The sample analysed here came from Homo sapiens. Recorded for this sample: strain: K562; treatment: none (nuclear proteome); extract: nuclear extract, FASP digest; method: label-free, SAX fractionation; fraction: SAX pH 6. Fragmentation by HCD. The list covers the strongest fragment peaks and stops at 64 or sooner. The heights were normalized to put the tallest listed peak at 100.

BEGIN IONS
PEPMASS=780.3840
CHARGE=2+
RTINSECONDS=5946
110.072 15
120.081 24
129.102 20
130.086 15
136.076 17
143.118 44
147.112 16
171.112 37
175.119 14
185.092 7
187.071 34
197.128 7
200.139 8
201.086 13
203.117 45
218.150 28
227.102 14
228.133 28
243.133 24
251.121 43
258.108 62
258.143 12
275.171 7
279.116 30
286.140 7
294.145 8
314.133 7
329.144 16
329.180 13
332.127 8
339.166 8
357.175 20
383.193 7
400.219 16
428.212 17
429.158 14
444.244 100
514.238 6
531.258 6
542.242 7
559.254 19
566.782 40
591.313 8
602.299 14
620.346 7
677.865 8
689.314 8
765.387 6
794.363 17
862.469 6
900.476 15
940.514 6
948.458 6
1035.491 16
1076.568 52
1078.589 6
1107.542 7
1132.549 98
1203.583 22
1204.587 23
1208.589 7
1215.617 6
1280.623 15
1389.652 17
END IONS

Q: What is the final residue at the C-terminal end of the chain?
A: It is lysine (K).

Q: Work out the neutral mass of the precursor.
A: 1558.753 Da, which is the difference m/z − 1.00728 multiplied by 2.

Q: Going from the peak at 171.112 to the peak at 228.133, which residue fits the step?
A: The separation is 57.021, consistent with glycine (G) at residue mass 57.021.

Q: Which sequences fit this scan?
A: AVGEAPSEDLFPEAK
ID confidence: 99%

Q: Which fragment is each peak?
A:
y4+: 444.244
y10+: 1132.549
internal GEA: 258.108
a2+: 143.118
y10++: 566.782
b2+: 171.112
internal GE: 187.071
b3+: 228.133
y2+: 218.150
imm F: 120.081
y11+ 13C: 1204.587
y11+: 1203.583
b4+: 357.175
y1-H2O+: 129.102
b5+: 428.212
y13+: 1389.652
a5+: 400.219
y9+: 1035.491
y1+: 147.112
y1-NH3+: 130.086
y11++: 602.299
internal PE: 227.102
internal PSED: 429.158
internal EA: 201.086
y3-H2O+: 329.180
b4-H2O+: 339.166
a3+: 200.139
y5+: 591.313
internal PSEDLF: 689.314
internal PSE: 314.133
internal PS: 185.092
internal PSEDL: 542.242
internal VGE: 286.140
y8+: 948.458

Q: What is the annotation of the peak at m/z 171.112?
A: m/z: 171.112 | Ion: b2+ | Description: the first 2 residues (AV), charge 1+

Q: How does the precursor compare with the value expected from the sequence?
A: Theory gives m/z 780.3830; the error is then +1.2 ppm.

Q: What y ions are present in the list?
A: y1, y2, y4, y5, y8, y9, y10, y11 and y13.

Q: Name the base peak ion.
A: mz=444.244; ion=y4+; description=the last 4 residues (PEAK), charge 1+